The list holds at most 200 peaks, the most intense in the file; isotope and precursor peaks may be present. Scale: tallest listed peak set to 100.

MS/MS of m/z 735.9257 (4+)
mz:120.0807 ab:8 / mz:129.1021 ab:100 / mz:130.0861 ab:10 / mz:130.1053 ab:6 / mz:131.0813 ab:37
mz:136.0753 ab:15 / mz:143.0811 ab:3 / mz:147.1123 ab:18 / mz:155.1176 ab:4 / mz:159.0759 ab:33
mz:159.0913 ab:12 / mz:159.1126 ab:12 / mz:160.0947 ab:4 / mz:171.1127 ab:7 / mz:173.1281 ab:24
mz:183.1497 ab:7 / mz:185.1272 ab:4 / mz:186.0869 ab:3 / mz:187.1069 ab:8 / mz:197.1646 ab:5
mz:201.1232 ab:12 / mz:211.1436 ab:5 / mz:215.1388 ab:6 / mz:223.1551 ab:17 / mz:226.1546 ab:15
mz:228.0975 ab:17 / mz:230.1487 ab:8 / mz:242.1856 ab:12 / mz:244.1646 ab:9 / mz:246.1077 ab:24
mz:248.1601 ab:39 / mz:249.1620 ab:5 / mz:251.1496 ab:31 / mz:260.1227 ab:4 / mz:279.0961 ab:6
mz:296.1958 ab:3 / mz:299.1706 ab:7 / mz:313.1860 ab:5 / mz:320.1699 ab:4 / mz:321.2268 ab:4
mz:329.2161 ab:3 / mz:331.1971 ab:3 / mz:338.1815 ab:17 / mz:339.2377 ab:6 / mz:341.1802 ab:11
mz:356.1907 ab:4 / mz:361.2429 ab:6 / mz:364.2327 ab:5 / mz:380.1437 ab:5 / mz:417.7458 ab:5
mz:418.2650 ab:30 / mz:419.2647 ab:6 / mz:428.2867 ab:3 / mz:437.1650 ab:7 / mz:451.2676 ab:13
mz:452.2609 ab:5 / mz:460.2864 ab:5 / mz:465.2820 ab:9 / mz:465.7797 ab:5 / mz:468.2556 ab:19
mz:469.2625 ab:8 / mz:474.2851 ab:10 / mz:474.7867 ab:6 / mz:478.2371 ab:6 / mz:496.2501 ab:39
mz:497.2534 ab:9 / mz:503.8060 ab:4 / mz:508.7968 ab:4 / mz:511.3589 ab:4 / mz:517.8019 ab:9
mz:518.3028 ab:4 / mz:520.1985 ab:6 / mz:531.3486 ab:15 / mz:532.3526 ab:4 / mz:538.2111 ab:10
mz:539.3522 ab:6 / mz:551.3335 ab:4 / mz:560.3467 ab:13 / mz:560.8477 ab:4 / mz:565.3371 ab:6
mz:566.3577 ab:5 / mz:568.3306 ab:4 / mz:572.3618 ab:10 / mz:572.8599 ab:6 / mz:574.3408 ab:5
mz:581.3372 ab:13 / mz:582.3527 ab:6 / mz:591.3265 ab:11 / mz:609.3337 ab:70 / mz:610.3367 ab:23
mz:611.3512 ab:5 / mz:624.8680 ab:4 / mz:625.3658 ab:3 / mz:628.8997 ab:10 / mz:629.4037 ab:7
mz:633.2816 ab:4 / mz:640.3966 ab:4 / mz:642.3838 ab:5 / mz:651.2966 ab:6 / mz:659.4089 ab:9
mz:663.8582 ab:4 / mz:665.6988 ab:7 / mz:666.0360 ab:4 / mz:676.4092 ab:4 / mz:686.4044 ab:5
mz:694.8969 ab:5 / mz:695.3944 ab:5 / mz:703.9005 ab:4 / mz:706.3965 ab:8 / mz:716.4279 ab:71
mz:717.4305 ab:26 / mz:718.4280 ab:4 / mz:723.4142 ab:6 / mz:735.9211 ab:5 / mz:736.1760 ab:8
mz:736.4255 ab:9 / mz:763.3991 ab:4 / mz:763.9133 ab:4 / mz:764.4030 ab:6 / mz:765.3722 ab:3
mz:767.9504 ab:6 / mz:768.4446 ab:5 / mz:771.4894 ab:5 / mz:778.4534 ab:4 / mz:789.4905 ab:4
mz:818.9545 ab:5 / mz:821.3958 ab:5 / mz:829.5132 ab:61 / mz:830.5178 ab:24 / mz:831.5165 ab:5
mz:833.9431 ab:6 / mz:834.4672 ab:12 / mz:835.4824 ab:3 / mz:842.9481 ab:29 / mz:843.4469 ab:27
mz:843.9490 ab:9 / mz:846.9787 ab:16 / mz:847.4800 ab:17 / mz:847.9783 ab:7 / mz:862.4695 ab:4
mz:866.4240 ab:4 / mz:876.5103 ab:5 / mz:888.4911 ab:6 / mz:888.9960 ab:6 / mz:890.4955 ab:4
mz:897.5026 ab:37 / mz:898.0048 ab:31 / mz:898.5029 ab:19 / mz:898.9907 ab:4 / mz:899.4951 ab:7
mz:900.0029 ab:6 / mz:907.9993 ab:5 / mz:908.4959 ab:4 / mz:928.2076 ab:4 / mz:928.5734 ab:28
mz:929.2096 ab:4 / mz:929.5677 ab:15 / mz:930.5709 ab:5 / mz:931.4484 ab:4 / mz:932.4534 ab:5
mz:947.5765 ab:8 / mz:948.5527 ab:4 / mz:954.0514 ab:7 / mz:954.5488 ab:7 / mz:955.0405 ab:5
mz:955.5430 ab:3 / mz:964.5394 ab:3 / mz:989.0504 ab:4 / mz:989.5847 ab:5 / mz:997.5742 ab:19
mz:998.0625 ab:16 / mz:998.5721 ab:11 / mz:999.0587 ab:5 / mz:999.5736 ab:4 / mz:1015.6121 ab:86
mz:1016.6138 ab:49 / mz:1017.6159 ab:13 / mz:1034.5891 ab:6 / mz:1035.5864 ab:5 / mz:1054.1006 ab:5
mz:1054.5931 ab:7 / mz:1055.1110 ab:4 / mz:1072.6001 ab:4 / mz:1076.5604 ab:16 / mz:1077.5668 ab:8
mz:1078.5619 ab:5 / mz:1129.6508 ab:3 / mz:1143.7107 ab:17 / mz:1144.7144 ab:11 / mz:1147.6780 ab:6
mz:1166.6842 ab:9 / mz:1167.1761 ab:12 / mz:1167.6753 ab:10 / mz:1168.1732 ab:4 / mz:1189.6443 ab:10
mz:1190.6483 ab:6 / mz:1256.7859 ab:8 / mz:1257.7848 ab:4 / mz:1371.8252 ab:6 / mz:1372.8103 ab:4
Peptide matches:
1) SASLHLPKLSITGTYDLKSVLGQLGITK | 99%
Modified residues: none
Precursor mass error: +1.4 ppm
Ions assigned: 129.10 [y1-H2O]; 1015.61 [y10]; 716.43 [y7]; 609.33 [b6]; 829.51 [y8]; 1016.61 [y10 13C]; 496.25 [b5]; 248.16 [y2]; 131.08 [a2]; 897.50 [y17++]; 159.08 [b2]; 898.00 [y17++ 13C]; 251.15 [int(LH)]; 418.27 [y4]; 842.95 [b16++]; 928.57 [y9]; 843.45 [b16++ 13C]; 717.43 [y7 13C]; 830.52 [y8 13C]; 246.11 [b3]; 610.34 [b6 13C]; 468.26 [a5]; 898.50 [y17++ 13C2]; 147.11 [y1]; 847.48 [y16++ 13C]; 1143.71 [y11]; 223.16 [int(LH-CO)]; 228.10 [b3-H2O]; 338.18 [int(SLH)]; 846.98 [y16++]; 136.08 [Imm-Y]; 226.15 [int(PK)]; 531.35 [y5]; 451.27 [int(SLHL)]; 581.34 [a6]; 1017.62 [y10 13C2]; 201.12 [y4-NH3++]; 1167.18 [y22++ 13C]; 159.11 [int(SV-CO)]; 242.19 [int(KL)]; 341.18 [b4-H2O]; 591.33 [b6-H2O]; 1144.71 [y11 13C]; 474.29 [b9++]; 1167.68 [y22++ 13C2]; 628.90 [y12++]; 130.09 [y1-NH3]; 572.36 [y11++]; 517.80 [b10++]; 736.43 [p++++ 13C2]; 465.28 [b9-H2O++]; 497.25 [b5 13C]; 843.95 [b16++ 13C2]; 1166.68 [y22++]; 659.41 [y6]; 230.15 [y2-H2O]; 469.26 [a5 13C]; 187.11 [int(SV)]; 1256.79 [y12]; 736.18 [p++++ 13C]; 706.40 [b7]; 947.58 [b9]; 629.40 [y12++ 13C]; 954.05 [y18++]; 299.17 [int(LGQ)]; 899.50 [b17++]; 1054.59 [y20++ 13C]; 954.55 [y18++ 13C]; 437.17 [int(GTYD)]; 171.11 [int(LG)]; 183.15 [int(LP-CO)]; 847.98 [y16++ 13C2]; 539.35 [int(PKLSI)]; 474.79 [b9++ 13C]; 900.00 [b17++ 13C]; 767.95 [y14++]; 572.86 [y11++ 13C]; 833.94 [b16-H2O++]; 565.34 [b11-H2O++]; 1147.68 [b11]; 130.11 [y1-H2O 13C]; 419.26 [y4 13C]; 889.00 [y17-H2O++ 13C]; 361.24 [y3]; 1371.83 [y13]; 339.24 [int(LPK)]; 478.24 [b5-H2O]; 888.49 [y17-H2O++]; 279.10 [int(YD)]; 215.14 [int(IT)]; 1034.59 [b10]; 364.23 [int(LHL)]; 831.52 [y8 13C2]; 249.16 [y2 13C]; 380.14 [int(TYD)]; 735.92 [p++++]; 211.14 [int(LP)]; 465.78 [b9-H2O++ 13C]; 642.38 [y6-NH3]; 694.90 [b14-H2O++]; 1035.59 [b10 13C]; 686.40 [y13++]; 574.34 [b11++]; 1054.10 [y20++]; 417.75 [b8++]; 695.39 [b14-H2O++ 13C]; 640.40 [int(PKLSIT)]; 532.35 [y5 13C]; 624.87 [b12++]; 890.50 [b17-H2O++]; 508.80 [b10-H2O++]; 718.43 [y7 13C2]; 928.21 [y26+++]; 356.19 [int(GQLG)]; 1168.17 [y22++ 13C3]; 518.30 [b10++ 13C]; 1257.78 [y12 13C]; 989.05 [y19-NH3++]; 320.17 [int(SLH-H2O)]; 260.12 [int(TGT)]; 703.90 [b14++]; 625.37 [b12++ 13C]; 186.09 [int(GQ)]; 329.22 [int(KLS)]; 428.29 [int(LKSV)]

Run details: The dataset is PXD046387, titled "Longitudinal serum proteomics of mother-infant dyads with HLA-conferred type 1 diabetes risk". Species sampled: Homo sapiens. Recorded for this sample: material: cord blood serum; clinical group: HLA-conferred type 1 diabetes risk; time: birth. Proteolysis: trypsin. Fragmentation by HCD; spectra measured on Q Exactive HF.